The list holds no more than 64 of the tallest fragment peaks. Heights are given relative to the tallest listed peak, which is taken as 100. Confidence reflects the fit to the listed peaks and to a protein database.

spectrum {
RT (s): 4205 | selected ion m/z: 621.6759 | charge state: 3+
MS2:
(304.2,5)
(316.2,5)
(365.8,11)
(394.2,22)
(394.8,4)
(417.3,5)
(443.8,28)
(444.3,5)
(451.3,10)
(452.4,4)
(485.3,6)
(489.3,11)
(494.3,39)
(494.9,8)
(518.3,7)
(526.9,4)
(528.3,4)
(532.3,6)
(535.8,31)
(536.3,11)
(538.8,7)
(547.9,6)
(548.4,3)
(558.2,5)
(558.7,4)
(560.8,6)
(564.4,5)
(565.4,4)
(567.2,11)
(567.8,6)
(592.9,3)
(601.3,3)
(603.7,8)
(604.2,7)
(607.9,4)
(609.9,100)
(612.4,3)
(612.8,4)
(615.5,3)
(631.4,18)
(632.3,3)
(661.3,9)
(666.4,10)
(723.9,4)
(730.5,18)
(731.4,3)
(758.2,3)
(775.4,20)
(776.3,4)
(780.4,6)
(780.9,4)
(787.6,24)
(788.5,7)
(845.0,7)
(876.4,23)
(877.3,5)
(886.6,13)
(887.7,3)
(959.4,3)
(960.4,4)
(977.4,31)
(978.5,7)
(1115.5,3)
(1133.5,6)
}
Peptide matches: {"[TMTpro]-NVLVGVTTNEDLER": "confident"}
PTMs: a TMTpro tag on the N-terminus | Elemental formula: C73[13C]7H136N20[15N]2O28 | Calculated mass: 1862.0070 Da | Precursor error: -0.6 ppm | Matched intensity: 62% | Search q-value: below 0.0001 | Observed mass: 1862.006 Da
What each peak is: 494.3 is b7(2+) | 977.4 is y8 | 535.8 is b8-H2O(2+) | 443.8 is b6(2+) | 787.6 is b5 | 876.4 is y7 | 394.2 is b5(2+) | 775.4 is y6 | 730.5 is b4 | 631.4 is b3 | 886.6 is b6 | 365.8 is b4(2+) | 489.3 is y8(2+) | 567.2 is y10(2+) | 666.4 is b10(2+) | 661.3 is y5 | 538.8 is y9(2+) | 845.0 is b13(2+) | 978.5 is y8 isotope | 518.3 is b2 | 788.5 is b5 isotope | 1133.5 is y10 | 780.4 is b12(2+) | 532.3 is y4 | 877.3 is y7 isotope | 417.3 is y3 | 304.2 is y2 | 776.3 is y6 isotope | 723.9 is b11(2+) | 632.3 is b3 isotope | 731.4 is b4 isotope | 887.7 is b6 isotope | 1115.5 is y10-H2O

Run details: Organism(s): Streptomyces formicae. Experimental condition: material: whole-cell biomass; medium: SFM agar; time: 5 days growth. Protein digestion was performed with trypsin. Note that the data were acquired on Orbitrap Eclipse with CID fragmentation. The fragment scans are low resolution (about ±0.5 m/z).